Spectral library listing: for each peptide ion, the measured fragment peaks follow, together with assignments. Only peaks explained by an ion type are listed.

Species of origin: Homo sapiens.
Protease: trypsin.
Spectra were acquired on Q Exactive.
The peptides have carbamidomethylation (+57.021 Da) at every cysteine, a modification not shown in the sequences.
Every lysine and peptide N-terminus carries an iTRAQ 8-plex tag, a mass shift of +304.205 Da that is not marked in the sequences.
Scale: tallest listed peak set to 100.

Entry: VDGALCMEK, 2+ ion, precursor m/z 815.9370
133.043|12.8 [imm. C(cam)]
376.284|26.5 [a1]
404.277|95.4 [b1]
451.315|61.6 [y1]
519.305|100.0 [b2]
576.325|31.1 [b3]
580.362|10.7 [y2]
619.367|20.9 [a4]
647.363|54.6 [b4]
711.398|13.7 [y3]
760.450|32.2 [b5]
871.422|10.4 [y4]
892.480|7.7 [a6]
920.478|18.1 [b6]
984.513|8.1 [y5]
1051.526|6.7 [b7]
1112.568|17.2 [y7]
1180.563|10.4 [b8]
1227.598|10.2 [y8]
Confidence in the match: 0.99